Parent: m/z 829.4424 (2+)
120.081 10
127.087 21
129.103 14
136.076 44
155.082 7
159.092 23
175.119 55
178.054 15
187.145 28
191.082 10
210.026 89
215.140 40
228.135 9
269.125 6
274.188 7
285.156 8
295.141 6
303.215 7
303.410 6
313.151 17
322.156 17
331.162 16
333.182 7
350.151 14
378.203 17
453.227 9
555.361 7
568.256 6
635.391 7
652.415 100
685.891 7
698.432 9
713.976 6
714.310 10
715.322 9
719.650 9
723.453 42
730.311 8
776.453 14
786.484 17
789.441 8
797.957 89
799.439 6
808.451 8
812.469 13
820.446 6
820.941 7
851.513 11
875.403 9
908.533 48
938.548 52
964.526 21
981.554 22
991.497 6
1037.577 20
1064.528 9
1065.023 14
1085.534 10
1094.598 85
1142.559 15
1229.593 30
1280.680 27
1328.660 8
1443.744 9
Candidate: TLYWGEGQAPPAIVR (0.99)
Modifications: none
Elemental formula: C77H116N20O21
Explained intensity: 47%
Cleavages seen: 11 of 14
Observed mass: 1656.870 Da
Order taken from the database: T1-L2, P11-I13
Assigned peaks:
136.076 imm(Y)
159.092 imm(W)
175.119 y_1
187.145 a_2
215.140 b_2
274.188 y_2
322.156 internal-YW-CO
350.151 internal-YW
378.203 b_3
555.361 y_5
635.391 y_6-NH3
652.415 y_6
723.453 y_7
851.513 y_8
908.533 y_9
1037.577 y_10
1094.598 y_11
1280.680 y_12
1443.744 y_13

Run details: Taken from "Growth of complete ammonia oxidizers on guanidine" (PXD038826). The material is from Candidatus Nitrospira inopinata. Cleavage enzyme: trypsin. Instrument = Q Exactive HF; fragmentation = HCD.